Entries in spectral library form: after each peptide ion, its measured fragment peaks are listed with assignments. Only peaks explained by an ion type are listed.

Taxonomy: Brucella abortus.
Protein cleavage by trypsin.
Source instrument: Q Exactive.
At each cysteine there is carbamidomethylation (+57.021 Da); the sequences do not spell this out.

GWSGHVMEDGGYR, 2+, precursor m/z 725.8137
136.076	3	immonium Y
158.093	3	y1-NH3
159.093	3	immonium W
167.093	3	internal GH-CO
175.120	14	y1
195.089	13	internal GH
209.140	4	internal HV-CO
216.114	17	a2
237.135	9	internal HV
244.110	19	b2
274.120	2	internal WS
282.120	20	internal SGH
294.155	4	internal GHV
321.157	3	y2-NH3
331.141	4	b3
381.189	9	internal SGHV
452.225	56	y4
497.226	23	a5
525.222	23	b5
532.235	30	y9^2
560.748	13	y10^2
567.254	17	y5
595.260	7	y11-H2O^2
596.297	17	a6
604.265	22	y11^2
624.291	22	b6
696.291	23	y6
716.810	8	precursor-H2O^2
755.330	2	b7
827.337	100	y7
884.367	2	b8
926.406	89	y8
999.399	8	b9
1120.488	24	y10
1207.521	30	y11
Match probability: 0.99

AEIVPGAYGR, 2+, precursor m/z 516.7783
136.076	9	immonium Y
173.092	11	a2
175.120	4	y1
201.087	45	b2
226.120	5	internal PGA
232.141	1	y2
286.177	5	a3
310.662	12	y6^2
314.171	26	b3
466.243	2	y4
523.265	9	y5
603.292	4	y6-NH3
620.316	100	y6
719.385	13	y7
832.470	12	y8
Match probability: 0.99

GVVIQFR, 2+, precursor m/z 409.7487
120.081	24	immonium F
129.103	91	a2
157.097	26	b2
158.092	4	y1-NH3
175.119	24	y1
185.165	66	internal VI-CO
213.160	12	internal VI
242.151	4	internal IQ
256.166	13	b3
305.163	9	y2-NH3
322.187	13	y2
341.218	3	internal VIQ
433.220	5	y3-NH3
450.247	68	y3
546.307	3	y4-NH3
563.331	100	y4
662.400	96	y5
Match probability: 0.99